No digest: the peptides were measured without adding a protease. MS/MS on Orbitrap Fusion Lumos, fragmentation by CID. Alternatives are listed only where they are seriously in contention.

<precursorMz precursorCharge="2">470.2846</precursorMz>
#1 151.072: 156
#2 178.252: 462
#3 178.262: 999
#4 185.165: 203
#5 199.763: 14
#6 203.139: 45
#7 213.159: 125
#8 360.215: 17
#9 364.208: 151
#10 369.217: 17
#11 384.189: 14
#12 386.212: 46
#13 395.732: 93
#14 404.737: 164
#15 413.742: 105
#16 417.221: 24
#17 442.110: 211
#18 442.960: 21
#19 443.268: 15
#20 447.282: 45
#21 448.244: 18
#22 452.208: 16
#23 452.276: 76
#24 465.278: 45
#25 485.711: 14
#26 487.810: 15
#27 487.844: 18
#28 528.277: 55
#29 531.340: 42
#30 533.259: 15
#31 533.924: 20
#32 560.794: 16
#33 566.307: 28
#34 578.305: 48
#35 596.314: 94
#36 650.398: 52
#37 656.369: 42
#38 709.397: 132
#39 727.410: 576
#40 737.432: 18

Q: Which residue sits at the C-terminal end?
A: L/I = leucine or isoleucine.

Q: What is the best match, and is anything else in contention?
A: IVAKHTSAL - high, 99%

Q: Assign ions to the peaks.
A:
* 203.139 = y2
* 528.277 = y5
* 656.369 = y6
* 727.410 = y7
* 364.208 = y7²⁺
* 413.742 = y8²⁺
* 213.159 = b2
* 650.398 = b6
* 737.432 = b7
* 369.217 = b7²⁺
* 404.737 = b8²⁺
* 709.397 = y7-H2O
* 531.340 = b5-H2O
* 360.215 = b7-H2O²⁺
* 395.732 = b8-H2O²⁺
* 185.165 = a2

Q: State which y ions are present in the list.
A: y2, y5, y6, y7 and y8.

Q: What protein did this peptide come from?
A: Talin-1 (TLN1, Q9Y490), residues 1497 to 1505; number of other genes with the same peptide: 1.